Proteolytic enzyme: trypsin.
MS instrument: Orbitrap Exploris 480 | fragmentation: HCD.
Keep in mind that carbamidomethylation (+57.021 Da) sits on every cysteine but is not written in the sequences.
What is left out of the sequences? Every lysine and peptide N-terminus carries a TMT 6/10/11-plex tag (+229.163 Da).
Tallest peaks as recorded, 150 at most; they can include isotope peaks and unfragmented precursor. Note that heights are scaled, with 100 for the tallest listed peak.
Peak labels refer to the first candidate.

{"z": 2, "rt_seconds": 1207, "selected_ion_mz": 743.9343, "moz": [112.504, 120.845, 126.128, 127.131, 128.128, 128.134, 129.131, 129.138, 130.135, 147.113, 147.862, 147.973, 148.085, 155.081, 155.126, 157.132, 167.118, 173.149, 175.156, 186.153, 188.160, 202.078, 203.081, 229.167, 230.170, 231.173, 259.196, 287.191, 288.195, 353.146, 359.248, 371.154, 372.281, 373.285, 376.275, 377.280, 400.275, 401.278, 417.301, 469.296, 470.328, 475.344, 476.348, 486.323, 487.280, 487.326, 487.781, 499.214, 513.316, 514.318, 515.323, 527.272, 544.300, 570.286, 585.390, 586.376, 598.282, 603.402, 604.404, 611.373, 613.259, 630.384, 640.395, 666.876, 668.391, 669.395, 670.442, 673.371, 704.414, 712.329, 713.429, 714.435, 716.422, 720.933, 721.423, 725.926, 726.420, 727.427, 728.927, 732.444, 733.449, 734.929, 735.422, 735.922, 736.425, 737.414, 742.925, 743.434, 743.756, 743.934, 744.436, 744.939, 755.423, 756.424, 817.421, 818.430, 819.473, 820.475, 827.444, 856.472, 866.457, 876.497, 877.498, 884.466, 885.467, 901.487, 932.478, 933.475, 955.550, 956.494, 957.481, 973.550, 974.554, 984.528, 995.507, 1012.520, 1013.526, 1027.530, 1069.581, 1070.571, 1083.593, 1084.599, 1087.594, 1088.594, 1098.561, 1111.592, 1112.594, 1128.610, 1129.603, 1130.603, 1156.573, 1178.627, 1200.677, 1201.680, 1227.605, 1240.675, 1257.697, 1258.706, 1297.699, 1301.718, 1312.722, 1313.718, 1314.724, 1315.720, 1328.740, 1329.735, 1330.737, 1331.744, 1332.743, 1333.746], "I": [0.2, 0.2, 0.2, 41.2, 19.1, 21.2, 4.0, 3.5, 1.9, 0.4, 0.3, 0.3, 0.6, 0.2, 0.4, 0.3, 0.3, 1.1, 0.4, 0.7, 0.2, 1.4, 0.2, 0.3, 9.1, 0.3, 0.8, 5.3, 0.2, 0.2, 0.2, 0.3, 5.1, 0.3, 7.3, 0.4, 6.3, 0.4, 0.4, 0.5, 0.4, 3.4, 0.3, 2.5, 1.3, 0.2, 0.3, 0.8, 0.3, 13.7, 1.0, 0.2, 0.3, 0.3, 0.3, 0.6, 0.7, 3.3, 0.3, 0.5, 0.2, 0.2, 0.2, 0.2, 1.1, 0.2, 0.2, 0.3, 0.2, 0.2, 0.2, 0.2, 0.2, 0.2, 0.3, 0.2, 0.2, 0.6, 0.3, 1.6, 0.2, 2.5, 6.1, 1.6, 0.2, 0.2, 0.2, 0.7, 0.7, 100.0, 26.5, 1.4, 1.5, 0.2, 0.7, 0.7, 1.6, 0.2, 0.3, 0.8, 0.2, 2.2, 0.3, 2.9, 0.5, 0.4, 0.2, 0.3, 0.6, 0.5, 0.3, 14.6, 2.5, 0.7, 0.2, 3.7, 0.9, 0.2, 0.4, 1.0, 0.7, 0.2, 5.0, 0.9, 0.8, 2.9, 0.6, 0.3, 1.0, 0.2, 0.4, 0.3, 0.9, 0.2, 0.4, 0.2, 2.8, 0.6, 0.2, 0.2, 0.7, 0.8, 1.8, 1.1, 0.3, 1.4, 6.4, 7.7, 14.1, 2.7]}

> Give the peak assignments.
126.128 -> reporter ion; 127.131 -> reporter ion; 128.128 -> reporter ion; 128.134 -> reporter ion; 129.131 -> reporter ion; 129.138 -> reporter ion; 130.135 -> reporter ion; 155.081 -> int PG; 230.170 -> whole tag; 231.173 -> whole tag M+1; 259.196 -> a(1); 287.191 -> b(1); 288.195 -> b(1) M+1; 359.248 -> y(1)-NH3; 371.154 -> int PGSE; 372.281 -> a(2); 373.285 -> a(2) M+1; 376.275 -> y(1); 377.280 -> y(1) M+1; 400.275 -> b(2); 401.278 -> b(2) M+1; 475.344 -> y(2); 476.348 -> y(2) M+1; 486.323 -> a(3); 487.280 -> y(7)++; 487.326 -> a(3) M+1; 487.781 -> y(7)++ M+1; 499.214 -> int PGSEQ; 514.318 -> b(3); 515.323 -> b(3) M+1; 544.300 -> y(8)++; 585.390 -> y(3)-H2O; 586.376 -> y(3)-NH3; 598.282 -> int PGSEQV; 603.402 -> y(3); 604.404 -> y(3) M+1; 611.373 -> b(4); 640.395 -> a(5); 668.391 -> b(5); 669.395 -> b(5) M+1; 714.435 -> y(4)-H2O; 727.427 -> a(6); 732.444 -> y(4); 733.449 -> y(4) M+1; 734.929 -> precursor-H2O++; 735.422 -> precursor-NH3++; 735.922 -> precursor-NH3++ M+1; 736.425 -> precursor-NH3++ M+2; 737.414 -> b(6)-H2O; 743.934 -> precursor++; 744.436 -> precursor++ M+1; 744.939 -> precursor++ M+2; 755.423 -> b(6); 756.424 -> b(6) M+1; 819.473 -> y(5); 820.475 -> y(5) M+1; 856.472 -> a(7); 866.457 -> b(7)-H2O; 876.497 -> y(6); 877.498 -> y(6) M+1; 884.466 -> b(7); 885.467 -> b(7) M+1; 973.550 -> y(7); 974.554 -> y(7) M+1; 984.528 -> a(8); 995.507 -> b(8)-NH3; 1012.520 -> b(8); 1013.526 -> b(8) M+1; 1069.581 -> y(8)-H2O; 1070.571 -> y(8)-NH3; 1083.593 -> a(9); 1084.599 -> a(9) M+1; 1087.594 -> y(8); 1088.594 -> y(8) M+1; 1111.592 -> b(9); 1112.594 -> b(9) M+1; 1200.677 -> y(9); 1201.680 -> y(9) M+1

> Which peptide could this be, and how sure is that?
  GINPGSEQVK	0.99

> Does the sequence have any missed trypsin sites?
None.